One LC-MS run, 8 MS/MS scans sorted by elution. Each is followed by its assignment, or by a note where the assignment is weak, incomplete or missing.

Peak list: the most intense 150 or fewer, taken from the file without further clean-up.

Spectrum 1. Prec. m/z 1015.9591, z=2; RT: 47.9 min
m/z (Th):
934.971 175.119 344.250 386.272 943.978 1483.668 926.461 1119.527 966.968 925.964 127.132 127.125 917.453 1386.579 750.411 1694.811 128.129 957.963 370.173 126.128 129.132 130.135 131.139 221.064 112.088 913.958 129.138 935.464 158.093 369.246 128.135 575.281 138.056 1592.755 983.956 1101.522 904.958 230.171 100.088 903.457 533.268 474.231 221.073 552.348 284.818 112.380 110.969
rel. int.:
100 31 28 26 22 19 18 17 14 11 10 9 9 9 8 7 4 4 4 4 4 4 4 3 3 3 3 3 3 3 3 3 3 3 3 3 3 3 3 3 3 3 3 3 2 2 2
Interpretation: (+229.16)-RPS(+79.97)M(+15.99)DSEALGSTSPDR
Probability: 0.98
Next best: none in contention
Matched intensity: 38%
Protein: Rho guanine nucleotide exchange factor 17 (Arhgef17, Q80U35)
Organism: Mus musculus
Peak identities: 112.088: R-NH3 immonium | 126.128: tag reporter | 127.125: tag reporter | 127.132: tag reporter | 128.129: tag reporter | 128.135: tag reporter | 129.132: tag reporter | 129.138: tag reporter | 130.135: tag reporter | 131.139: tag reporter | 158.093: y1-NH3 | 175.119: y1 | 230.171: intact tag | 370.173: y3-NH3 | 386.272: b1 | 474.231: y4 | 552.348: b3-H3PO4 | 575.281: y5 | 903.457: y9 | 966.968: precursor-H3PO4²⁺ | 983.956: precursor-CH4SO²⁺ | 1101.522: b8-H3PO4 | 1119.527: y11

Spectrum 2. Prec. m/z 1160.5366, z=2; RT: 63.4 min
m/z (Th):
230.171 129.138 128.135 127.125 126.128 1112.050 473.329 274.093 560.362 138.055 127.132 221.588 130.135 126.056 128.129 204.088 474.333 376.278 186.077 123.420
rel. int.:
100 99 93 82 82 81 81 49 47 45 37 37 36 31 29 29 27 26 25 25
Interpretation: (+229.16)-SASS(+79.97)DTSEELNSQDSPK(+229.16)
Probability: 0.20
Next best: (+229.16)-SAS(+79.97)SDTSEELNSQDSPK(+229.16), probability 0.10; (+229.16)-SASSDTSEELNS(+79.97)QDSPK(+229.16), probability 0.10; (+229.16)-S(+79.97)ASSDTSEELNSQDSPK(+229.16), probability 0.10
These differ only in where the modification sits.
Peak identities for the first candidate: 126.128: tag reporter | 127.125: tag reporter | 127.132: tag reporter | 128.129: tag reporter | 128.135: tag reporter | 129.138: tag reporter | 130.135: tag reporter | 230.171: intact tag | 376.278: y1 | 473.329: y2 | 474.333: y2 M+1 | 560.362: y3

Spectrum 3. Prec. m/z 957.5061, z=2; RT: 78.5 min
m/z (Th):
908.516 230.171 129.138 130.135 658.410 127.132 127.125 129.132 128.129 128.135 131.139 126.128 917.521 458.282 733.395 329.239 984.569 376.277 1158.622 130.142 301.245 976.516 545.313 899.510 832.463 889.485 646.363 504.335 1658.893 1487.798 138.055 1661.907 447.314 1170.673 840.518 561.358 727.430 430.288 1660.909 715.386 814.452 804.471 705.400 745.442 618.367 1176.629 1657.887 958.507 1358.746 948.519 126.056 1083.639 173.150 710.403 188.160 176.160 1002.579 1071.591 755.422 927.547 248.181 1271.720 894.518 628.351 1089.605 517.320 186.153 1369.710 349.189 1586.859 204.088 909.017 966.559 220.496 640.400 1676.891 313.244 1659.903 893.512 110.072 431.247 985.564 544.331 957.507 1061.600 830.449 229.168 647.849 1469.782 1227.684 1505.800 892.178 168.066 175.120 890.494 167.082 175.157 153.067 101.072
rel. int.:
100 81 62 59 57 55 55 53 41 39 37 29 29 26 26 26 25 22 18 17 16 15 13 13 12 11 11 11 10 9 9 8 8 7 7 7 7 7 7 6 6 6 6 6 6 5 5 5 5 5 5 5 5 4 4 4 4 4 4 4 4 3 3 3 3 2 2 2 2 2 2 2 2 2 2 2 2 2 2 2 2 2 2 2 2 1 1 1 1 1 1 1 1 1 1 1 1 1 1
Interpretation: (+229.16)-VESTSVGSIS(+79.97)PGGAK(+229.16)
Probability: 0.99
Next best: none in contention
Matched intensity: 86%
Protein: Band 4.1-like protein 3 (Epb41l3, Q9WV92)
Organism: Mus musculus
Peak identities: 126.128: tag reporter | 127.125: tag reporter | 127.132: tag reporter | 128.129: tag reporter | 128.135: tag reporter | 129.132: tag reporter | 129.138: tag reporter | 130.135: tag reporter | 130.142: tag reporter | 131.139: tag reporter | 230.171: intact tag | 301.245: a1 | 329.239: b1 | 376.277: y1 | 430.288: a2 | 447.314: y2 | 458.282: b2 | 504.335: y3 | 517.320: a3 | 544.331: y4-NH3 | 545.313: b3 | 561.358: y4 | 618.367: a4 | 628.351: b4-H2O | 646.363: b4 | 658.410: y5 | 705.400: a5 | 715.386: b5-H2O | 727.430: y6-H3PO4 | 733.395: b5 | 804.471: a6 | 814.452: b6-H2O | 832.463: b6 | 840.518: y7-H3PO4 | 889.485: b7 | 890.494: b7 M+1 | 908.516: precursor-H3PO4²⁺ | 909.017: precursor-H3PO4²⁺ M+1 | 927.547: y8-H3PO4 | 948.519: a8 | 957.507: precursor²⁺ | 976.516: b8 | 984.569: y9-H3PO4 | 985.564: y9-H3PO4 M+1 | 1061.600: a9 | 1071.591: b9-H2O | 1083.639: y10-H3PO4 | 1089.605: b9 | 1158.622: b10-H3PO4 | 1170.673: y11-H3PO4 | 1271.720: y12-H3PO4 | 1358.746: y13-H3PO4 | 1487.798: y14-H3PO4

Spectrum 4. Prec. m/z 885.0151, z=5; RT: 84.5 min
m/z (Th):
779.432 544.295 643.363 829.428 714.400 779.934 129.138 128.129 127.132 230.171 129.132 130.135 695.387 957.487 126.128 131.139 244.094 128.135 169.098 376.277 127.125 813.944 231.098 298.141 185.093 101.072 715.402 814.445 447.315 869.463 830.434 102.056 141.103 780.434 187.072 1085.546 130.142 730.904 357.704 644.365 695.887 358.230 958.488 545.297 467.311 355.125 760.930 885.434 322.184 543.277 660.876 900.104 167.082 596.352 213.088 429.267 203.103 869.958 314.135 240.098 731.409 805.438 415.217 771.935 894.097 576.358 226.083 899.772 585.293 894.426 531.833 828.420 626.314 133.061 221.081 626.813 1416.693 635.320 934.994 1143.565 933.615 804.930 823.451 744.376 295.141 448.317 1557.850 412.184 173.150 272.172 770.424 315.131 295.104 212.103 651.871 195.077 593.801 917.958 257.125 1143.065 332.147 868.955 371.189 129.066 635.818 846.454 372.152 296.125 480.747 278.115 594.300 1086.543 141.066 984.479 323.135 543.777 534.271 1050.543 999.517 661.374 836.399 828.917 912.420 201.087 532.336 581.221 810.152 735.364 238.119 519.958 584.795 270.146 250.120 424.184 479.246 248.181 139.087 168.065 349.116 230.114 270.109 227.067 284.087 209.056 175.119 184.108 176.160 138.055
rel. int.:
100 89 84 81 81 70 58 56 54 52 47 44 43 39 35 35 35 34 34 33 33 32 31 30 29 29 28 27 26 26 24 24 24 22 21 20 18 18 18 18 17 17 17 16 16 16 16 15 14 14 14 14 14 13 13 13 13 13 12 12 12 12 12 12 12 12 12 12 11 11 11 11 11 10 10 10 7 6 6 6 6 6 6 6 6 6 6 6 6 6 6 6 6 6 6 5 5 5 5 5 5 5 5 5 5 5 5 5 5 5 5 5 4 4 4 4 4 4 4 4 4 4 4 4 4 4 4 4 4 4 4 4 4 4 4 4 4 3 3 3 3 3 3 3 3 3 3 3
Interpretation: (+229.16)-QADVADQQTTELPAENGETENQS(+79.97)PAS(+79.97)EEEK(+229.16)EAK(+229.16)
Probability: 0.75
Next best: (+229.16)-QADVADQQTTELPAENGET(+79.97)ENQSPAS(+79.97)EEEK(+229.16)EAK(+229.16), probability 0.10; (+229.16)-QADVADQQTT(+79.97)ELPAENGETENQSPAS(+79.97)EEEK(+229.16)EAK(+229.16), probability 0.10
These differ only in where the modification sits.
Protein: Non-histone chromosomal protein HMG-14 (Hmgn1, P18608)
Organism: Mus musculus
Peak identities for the first candidate: 101.072: Q immonium | 102.056: E immonium | 126.128: tag reporter | 127.125: tag reporter | 127.132: tag reporter | 128.129: tag reporter | 128.135: tag reporter | 129.132: tag reporter | 129.138: tag reporter | 130.135: tag reporter | 130.142: tag reporter | 131.139: tag reporter | 141.103: int(PA-CO) | 169.098: int(PA) | 185.093: int(TT-H2O) | 187.072: int(AD) | 201.087: int(AE) | 203.103: int(TT) | 212.103: int(QT-H2O) | 213.088: int(TE-H2O) | 230.114: int(QT) | 230.171: intact tag | 231.098: int(TE) | 244.094: int(DQ) | 257.125: int(QQ) | 298.141: int(PAE) | 314.135: int(TTE-H2O) | 315.131: int(ADQ) | 332.147: int(TTE) | 358.230: b1 | 372.152: int(DQQ) | 376.277: y1 | 412.184: int(PAEN) | 429.267: b2 | 447.315: y2 | 448.317: y2 M+1 | 467.311: y4²⁺ | 531.833: y5²⁺ | 532.336: y5²⁺ M+1 | 544.295: b3 | 545.297: b3 M+1 | 576.358: y3 | 596.352: y6²⁺ | 643.363: b4 | 644.365: b4 M+1 | 651.871: y7-H2O²⁺ | 660.876: y7²⁺ | 661.374: y7²⁺ M+1 | 695.387: y8-H3PO4²⁺ | 695.887: y8-H3PO4²⁺ M+1 | 714.400: b5 | 715.402: b5 M+1 | 730.904: y9-H3PO4²⁺ | 731.409: y9-H3PO4²⁺ M+1 | 735.364: y8-H2O²⁺ | 744.376: y8²⁺ | 779.432: y10-H3PO4²⁺ | 779.934: y10-H3PO4²⁺ M+1 | 780.434: y10-H3PO4²⁺ M+2 | 828.420: y10²⁺ | 828.917: y10²⁺ M+1 | 829.428: b6 | 830.434: b6 M+1 | 933.615: y4 | 957.487: b7 | 958.488: b7 M+1 | 1085.546: b8 | 1086.543: b8 M+1 | 1416.693: b11 | 1557.850: y10-H3PO4

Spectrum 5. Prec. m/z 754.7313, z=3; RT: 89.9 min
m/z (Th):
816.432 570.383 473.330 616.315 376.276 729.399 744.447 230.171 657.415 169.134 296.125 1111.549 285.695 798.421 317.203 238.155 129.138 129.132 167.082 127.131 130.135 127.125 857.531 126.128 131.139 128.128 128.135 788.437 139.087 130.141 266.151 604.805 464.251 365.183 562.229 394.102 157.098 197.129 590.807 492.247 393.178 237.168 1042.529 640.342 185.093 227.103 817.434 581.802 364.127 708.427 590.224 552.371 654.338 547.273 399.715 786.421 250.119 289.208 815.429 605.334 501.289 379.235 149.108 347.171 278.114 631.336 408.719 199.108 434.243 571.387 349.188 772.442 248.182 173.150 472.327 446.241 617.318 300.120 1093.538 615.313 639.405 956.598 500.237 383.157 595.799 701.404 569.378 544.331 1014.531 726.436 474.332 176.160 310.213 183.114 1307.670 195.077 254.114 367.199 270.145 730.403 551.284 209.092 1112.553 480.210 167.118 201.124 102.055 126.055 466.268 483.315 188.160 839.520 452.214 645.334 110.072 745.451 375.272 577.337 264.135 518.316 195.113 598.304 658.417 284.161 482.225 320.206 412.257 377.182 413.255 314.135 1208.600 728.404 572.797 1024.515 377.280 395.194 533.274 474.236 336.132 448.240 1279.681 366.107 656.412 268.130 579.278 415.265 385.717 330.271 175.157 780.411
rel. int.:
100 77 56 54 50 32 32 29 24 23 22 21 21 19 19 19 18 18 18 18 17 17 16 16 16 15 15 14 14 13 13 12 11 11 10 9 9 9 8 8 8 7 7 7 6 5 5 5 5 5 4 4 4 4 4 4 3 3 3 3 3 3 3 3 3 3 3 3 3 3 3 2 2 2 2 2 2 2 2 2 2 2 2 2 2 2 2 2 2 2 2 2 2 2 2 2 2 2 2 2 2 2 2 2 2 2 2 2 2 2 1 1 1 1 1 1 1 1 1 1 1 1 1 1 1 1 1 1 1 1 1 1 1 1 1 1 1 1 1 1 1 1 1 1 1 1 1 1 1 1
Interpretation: (+229.16)-SPSDLSPES(+79.97)PVLSSPPK(+229.16)
Probability: 0.99
Next best: none in contention
Matched intensity: 79%
Peak identities: 102.055: E immonium | 126.128: tag reporter | 127.125: tag reporter | 127.131: tag reporter | 128.128: tag reporter | 128.135: tag reporter | 129.132: tag reporter | 129.138: tag reporter | 130.135: tag reporter | 130.141: tag reporter | 131.139: tag reporter | 157.098: int(PS-CO) | 167.082: int(PS-H2O) | 167.118: int(PP-CO) | 169.134: int(PV-CO) | 183.114: int(LS-H2O) | 185.093: int(PS) | 195.113: int(PP) | 197.129: int(PV) | 199.108: int(PE-CO) | 201.124: int(LS) | 209.092: int(PE-H2O) | 227.103: int(PE) | 230.171: intact tag | 237.168: y2²⁺ | 285.695: y3²⁺ | 289.208: a1 | 296.125: int(SPE-H2O) | 300.120: int(PSD) | 310.213: int(PVL) | 314.135: int(SPE) | 317.203: b1 | 320.206: y4-H2O²⁺ | 364.127: int(S(+79.97)PV) | 376.276: y1 | 377.280: y1 M+1 | 394.102: int(PES(+79.97)) | 473.330: y2 | 474.332: y2 M+1 | 500.237: int(PSDLS) | 501.289: b3 | 552.371: y3-H2O | 570.383: y3 | 571.387: y3 M+1 | 590.224: int(PES(+79.97)PV) | 598.304: b4-H2O | 616.315: b4 | 617.318: b4 M+1 | 639.405: y4-H2O | 657.415: y4 | 658.417: y4 M+1 | 701.404: a5 | 726.436: y5-H2O | 729.399: b5 | 730.403: b5 M+1 | 744.447: y5 | 745.451: y5 M+1 | 788.437: a6 | 798.421: b6-H2O | 815.429: y13-NH3²⁺ | 816.432: b6 | 817.434: b6 M+1 | 839.520: y6-H2O | 857.531: y6 | 956.598: y7 | 1014.531: a8 | 1024.515: b8-H2O | 1042.529: b8 | 1111.549: b9-H3PO4 | 1112.553: b9-H3PO4 M+1 | 1208.600: b10-H3PO4 | 1307.670: b11-H3PO4

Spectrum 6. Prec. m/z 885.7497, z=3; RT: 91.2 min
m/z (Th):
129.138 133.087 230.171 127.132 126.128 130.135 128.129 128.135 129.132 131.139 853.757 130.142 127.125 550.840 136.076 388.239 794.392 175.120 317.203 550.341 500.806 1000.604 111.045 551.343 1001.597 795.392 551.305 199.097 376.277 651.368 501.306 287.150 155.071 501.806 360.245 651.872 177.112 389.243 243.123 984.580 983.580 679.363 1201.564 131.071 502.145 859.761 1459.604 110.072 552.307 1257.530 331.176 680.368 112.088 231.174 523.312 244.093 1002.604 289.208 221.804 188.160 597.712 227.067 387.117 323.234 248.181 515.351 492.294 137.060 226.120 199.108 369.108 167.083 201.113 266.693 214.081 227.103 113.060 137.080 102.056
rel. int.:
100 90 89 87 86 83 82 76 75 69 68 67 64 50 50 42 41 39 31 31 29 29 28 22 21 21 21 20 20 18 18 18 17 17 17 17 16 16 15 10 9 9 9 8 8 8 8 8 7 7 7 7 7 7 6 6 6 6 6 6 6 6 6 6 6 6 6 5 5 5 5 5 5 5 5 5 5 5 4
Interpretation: (+229.16)-SAYQDYDS(+79.97)DSDVPEELK(+229.16)R
Probability: 0.50
Next best: (+229.16)-SAYQDY(+79.97)DSDSDVPEELK(+229.16)R, probability 0.45
These differ only in where the modification sits.
Protein: Syndetin (Vps50, Q8CI71)
Organism: Mus musculus
Peak identities for the first candidate: 102.056: E immonium | 112.088: R-NH3 immonium | 126.128: tag reporter | 127.125: tag reporter | 127.132: tag reporter | 128.129: tag reporter | 128.135: tag reporter | 129.132: tag reporter | 129.138: tag reporter | 130.135: tag reporter | 130.142: tag reporter | 131.139: tag reporter | 136.076: Y immonium | 137.080: Y immonium M+1 | 175.120: y1 | 199.108: int(PE-CO) | 227.103: int(PE) | 230.171: intact tag | 231.174: intact tag M+1 | 244.093: int(QD) | 266.693: y2²⁺ | 289.208: a1 | 317.203: b1 | 323.234: y3²⁺ | 360.245: a2 | 388.239: b2 | 389.243: b2 M+1 | 492.294: y6-NH3²⁺ | 500.806: y6²⁺ | 501.306: y6²⁺ M+1 | 501.806: y6²⁺ M+2 | 515.351: y2-NH3 | 523.312: a3 | 550.341: y7²⁺ | 551.305: b3 | 552.307: b3 M+1 | 651.368: y9²⁺ | 651.872: y9²⁺ M+1 | 679.363: b4 | 680.368: b4 M+1 | 794.392: b5 | 795.392: b5 M+1 | 983.580: y6-NH3 | 984.580: y6-NH3 M+1 | 1000.604: y6

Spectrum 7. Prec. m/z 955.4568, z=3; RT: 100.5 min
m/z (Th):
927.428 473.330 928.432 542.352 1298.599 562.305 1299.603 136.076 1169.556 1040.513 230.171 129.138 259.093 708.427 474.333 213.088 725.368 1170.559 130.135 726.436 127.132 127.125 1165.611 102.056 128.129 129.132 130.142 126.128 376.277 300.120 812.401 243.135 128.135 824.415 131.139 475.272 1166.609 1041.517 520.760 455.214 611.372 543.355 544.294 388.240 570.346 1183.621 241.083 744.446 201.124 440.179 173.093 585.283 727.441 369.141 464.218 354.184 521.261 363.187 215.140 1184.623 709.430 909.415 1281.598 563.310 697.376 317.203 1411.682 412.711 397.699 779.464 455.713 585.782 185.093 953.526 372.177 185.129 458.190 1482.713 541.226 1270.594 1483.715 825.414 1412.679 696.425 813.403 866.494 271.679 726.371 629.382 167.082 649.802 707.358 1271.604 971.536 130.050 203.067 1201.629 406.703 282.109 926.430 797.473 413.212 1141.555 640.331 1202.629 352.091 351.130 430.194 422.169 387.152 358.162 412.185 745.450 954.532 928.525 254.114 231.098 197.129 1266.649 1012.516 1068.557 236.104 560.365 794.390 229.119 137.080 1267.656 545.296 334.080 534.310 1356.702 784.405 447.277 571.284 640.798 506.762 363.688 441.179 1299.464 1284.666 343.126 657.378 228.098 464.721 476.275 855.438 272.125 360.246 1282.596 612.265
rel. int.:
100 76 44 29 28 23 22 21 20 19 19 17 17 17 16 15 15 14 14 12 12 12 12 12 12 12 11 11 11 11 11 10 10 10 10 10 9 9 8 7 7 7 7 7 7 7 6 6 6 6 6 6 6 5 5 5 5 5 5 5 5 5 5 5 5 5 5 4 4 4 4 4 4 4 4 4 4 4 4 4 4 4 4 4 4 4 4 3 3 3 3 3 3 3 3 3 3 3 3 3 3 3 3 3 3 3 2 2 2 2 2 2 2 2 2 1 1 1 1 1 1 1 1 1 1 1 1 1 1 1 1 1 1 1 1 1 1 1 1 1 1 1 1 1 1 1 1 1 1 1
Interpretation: (+229.16)-SASSYSDIEEIATPDSSAPSS(+79.97)PK(+229.16)
Probability: 0.98
Next best: none in contention
Matched intensity: 81%
Protein: Neuron navigator 1 (Nav1, Q8CH77)
Organism: Mus musculus
Peak identities: 102.056: E immonium | 126.128: tag reporter | 127.125: tag reporter | 127.132: tag reporter | 128.129: tag reporter | 128.135: tag reporter | 129.132: tag reporter | 129.138: tag reporter | 130.135: tag reporter | 130.142: tag reporter | 131.139: tag reporter | 136.076: Y immonium | 137.080: Y immonium M+1 | 167.082: int(PS-H2O) | 173.093: int(AT) | 185.093: int(PS) | 185.129: int(IA) | 201.124: int(DI-CO) | 203.067: int(SD) | 213.088: int(PD) | 215.140: int(IE-CO) | 229.119: int(DI) | 230.171: intact tag | 231.098: int(EE-CO) | 241.083: int(EE-H2O) | 243.135: int(IE) | 259.093: int(EE) | 271.679: y3-H3PO4²⁺ | 282.109: int(PDS-H2O) | 300.120: int(PDS) | 317.203: b1 | 334.080: int(PSS(+79.97)-H2O) | 352.091: int(PSS(+79.97)) | 358.162: int(DIE) | 360.246: a2 | 372.177: int(IEE) | 376.277: y1 | 387.152: int(PDSS) | 388.240: b2 | 412.711: y5²⁺ | 413.212: y5²⁺ M+1 | 447.277: a3 | 458.190: int(PDSSA) | 473.330: y2 | 474.333: y2 M+1 | 475.272: b3 | 476.275: b3 M+1 | 534.310: a4 | 542.352: y3-H3PO4 | 543.355: y3-H3PO4 M+1 | 544.294: b4-H2O | 545.296: b4-H2O M+1 | 562.305: b4 | 563.310: b4 M+1 | 629.382: y4-H3PO4 | 640.331: y3 | 697.376: a5 | 707.358: b5-H2O | 725.368: b5 | 726.371: b5 M+1 | 726.436: y5-H3PO4 | 727.441: y5-H3PO4 M+1 | 784.405: a6 | 794.390: b6-H2O | 797.473: y6-H3PO4 | 812.401: b6 | 813.403: b6 M+1 | 824.415: y5 | 825.414: y5 M+1 | 909.415: b7-H2O | 927.428: b7 | 928.432: b7 M+1 | 971.536: y8-H3PO4 | 1012.516: a8 | 1040.513: b8 | 1041.517: b8 M+1 | 1141.555: a9 | 1169.556: b9 | 1170.559: b9 M+1 | 1183.621: y10-H3PO4 | 1184.623: y10-H3PO4 M+1 | 1281.598: y10 | 1282.596: y10 M+1 | 1284.666: y11-H3PO4 | 1298.599: b10 | 1299.603: b10 M+1 | 1411.682: b11 | 1412.679: b11 M+1 | 1482.713: b12 | 1483.715: b12 M+1

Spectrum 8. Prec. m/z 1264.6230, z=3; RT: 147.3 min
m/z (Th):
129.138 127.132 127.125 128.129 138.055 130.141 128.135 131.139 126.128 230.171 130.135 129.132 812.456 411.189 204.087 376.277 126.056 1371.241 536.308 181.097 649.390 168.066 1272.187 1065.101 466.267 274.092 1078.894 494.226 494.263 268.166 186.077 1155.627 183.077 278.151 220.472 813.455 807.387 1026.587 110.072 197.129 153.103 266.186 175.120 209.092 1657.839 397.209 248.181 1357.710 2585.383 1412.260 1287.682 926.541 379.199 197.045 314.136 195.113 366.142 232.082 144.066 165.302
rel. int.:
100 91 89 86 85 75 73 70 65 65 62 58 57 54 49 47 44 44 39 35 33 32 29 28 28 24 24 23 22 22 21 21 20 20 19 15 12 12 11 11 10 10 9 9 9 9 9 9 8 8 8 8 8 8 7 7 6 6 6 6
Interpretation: (+42.01)-SALT(+79.97)PPTDM(+15.99)PTPTTDK(+229.16)ITQAAMETIYLC(+57.02)K(+229.16)
Probability: 0.75
Next best: (+42.01)-S(+79.97)ALTPPTDM(+15.99)PTPTTDK(+229.16)ITQAAMETIYLC(+57.02)K(+229.16), probability 0.05
These differ only in where the modification sits.
Peak identities for the first candidate: 126.128: tag reporter | 127.125: tag reporter | 127.132: tag reporter | 128.129: tag reporter | 128.135: tag reporter | 129.132: tag reporter | 129.138: tag reporter | 130.135: tag reporter | 130.141: tag reporter | 131.139: tag reporter | 183.077: b2-H2O | 230.171: intact tag | 314.136: int(PTD) | 366.142: int(ALT(+79.97)) | 376.277: y1 | 397.209: b4-H3PO4 | 411.189: int(PPTD) | 494.263: b5-H3PO4 | 536.308: y2 | 649.390: y3 | 807.387: b8-H3PO4 | 812.456: y4 | 813.455: y4 M+1 | 1026.587: y6 | 1155.627: y7 | 1357.710: y9 | 1657.839: y12

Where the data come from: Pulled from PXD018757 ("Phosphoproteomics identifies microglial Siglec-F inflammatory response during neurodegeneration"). organism=Mus musculus. Sample details: method: TMT labelled, phosphopeptide enrichment, LC-MS/MS. The sample was digested using trypsin. Fragmentation technique: HCD.